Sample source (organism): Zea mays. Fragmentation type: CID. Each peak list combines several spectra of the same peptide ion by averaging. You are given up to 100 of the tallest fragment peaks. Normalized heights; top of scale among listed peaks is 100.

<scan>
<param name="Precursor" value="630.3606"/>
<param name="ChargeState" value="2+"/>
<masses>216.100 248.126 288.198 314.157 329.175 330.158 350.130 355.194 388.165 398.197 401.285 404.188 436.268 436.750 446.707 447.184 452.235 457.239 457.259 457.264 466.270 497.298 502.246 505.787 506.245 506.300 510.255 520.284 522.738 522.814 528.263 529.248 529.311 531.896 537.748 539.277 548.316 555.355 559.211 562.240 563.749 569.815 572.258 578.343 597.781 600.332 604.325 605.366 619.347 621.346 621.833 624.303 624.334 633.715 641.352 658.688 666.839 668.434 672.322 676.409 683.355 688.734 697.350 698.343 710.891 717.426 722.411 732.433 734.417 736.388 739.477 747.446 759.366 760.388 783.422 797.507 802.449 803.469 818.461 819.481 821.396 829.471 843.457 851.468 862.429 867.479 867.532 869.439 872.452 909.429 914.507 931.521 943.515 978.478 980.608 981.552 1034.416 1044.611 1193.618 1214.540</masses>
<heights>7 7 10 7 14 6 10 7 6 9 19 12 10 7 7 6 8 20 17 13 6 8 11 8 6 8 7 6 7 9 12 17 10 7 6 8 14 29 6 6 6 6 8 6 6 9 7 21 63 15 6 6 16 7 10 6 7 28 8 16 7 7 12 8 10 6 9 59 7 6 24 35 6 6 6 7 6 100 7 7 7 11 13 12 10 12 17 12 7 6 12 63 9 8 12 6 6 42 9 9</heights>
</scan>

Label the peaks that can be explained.
* 288.20 = y_2 +LR
* 401.29 = y_3 +L
* 548.32 = y_4 +M(ox)
* 619.35 = y_5 +A
* 732.43 = y_6 +L
* 803.47 = y_7 +A
* 931.52 = y_8 +Q
* 466.27 = y_8++
* 1044.61 = y_9 +L
* 522.81 = y_9++
* 216.10 = b_2 +SQ
* 329.18 = b_3 +L
* 457.24 = b_4 +Q
* 528.26 = b_5 +A
* 641.35 = b_6 +L
* 555.36 = y_5-CH4SO
* 668.43 = y_6-CH4SO
* 739.48 = y_7-CH4SO
* 867.53 = y_8-CH4SO
* 914.51 = y_8-NH3
* 980.61 = y_9-CH4SO
* 578.34 = y_10-NH3++
* 510.26 = b_5-H2O
* 624.33 = b_6-NH3
* 621.35 = prec-H2O++
* 621.83 = prec-NH3++

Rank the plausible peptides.
SQLQALAM(ox)LLR
Certainty: 99%